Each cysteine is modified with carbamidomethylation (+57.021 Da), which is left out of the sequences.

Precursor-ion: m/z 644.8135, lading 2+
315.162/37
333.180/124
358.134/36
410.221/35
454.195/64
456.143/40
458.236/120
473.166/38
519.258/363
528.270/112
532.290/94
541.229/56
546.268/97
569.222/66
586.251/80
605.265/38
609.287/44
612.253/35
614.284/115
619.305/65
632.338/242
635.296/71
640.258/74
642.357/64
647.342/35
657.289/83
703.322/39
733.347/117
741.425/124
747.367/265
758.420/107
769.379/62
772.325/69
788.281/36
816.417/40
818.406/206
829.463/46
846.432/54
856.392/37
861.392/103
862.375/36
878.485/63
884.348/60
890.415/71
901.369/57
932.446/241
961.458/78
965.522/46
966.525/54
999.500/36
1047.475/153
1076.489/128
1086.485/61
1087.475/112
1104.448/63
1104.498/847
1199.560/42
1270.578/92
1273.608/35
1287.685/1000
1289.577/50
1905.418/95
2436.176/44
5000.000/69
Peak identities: 315.162 [y3-H2O], 333.180 [y3], 358.134 [internal GDNA], 454.195 [b5-NH3], 519.258 [y4], 609.287 [y11^2], 632.338 [y5], 640.258 [b7-NH3], 657.289 [b7], 747.367 [y6], 818.406 [y7], 932.446 [y8], 1047.475 [y9], 1086.485 [y10-H2O], 1087.475 [y10-NH3], 1104.498 [y10], 1199.560 [y11-H2O]
Best hit: AIGDNADLWEGK
Estimated probability: 99%
Elemental formula: C56H85N15O20
Precursor error: +2.3 ppm
Intensity explained: 42%
Cleavages seen: 9 of 11
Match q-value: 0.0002
Observed mass: 1287.612 Da

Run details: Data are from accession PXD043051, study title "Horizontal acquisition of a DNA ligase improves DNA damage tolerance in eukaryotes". Sample source (organism): Adineta vaga. Conditions of this sample: material: whole animal soluble protein extract. Digestion was done with trypsin. Instrument: timsTOF Pro.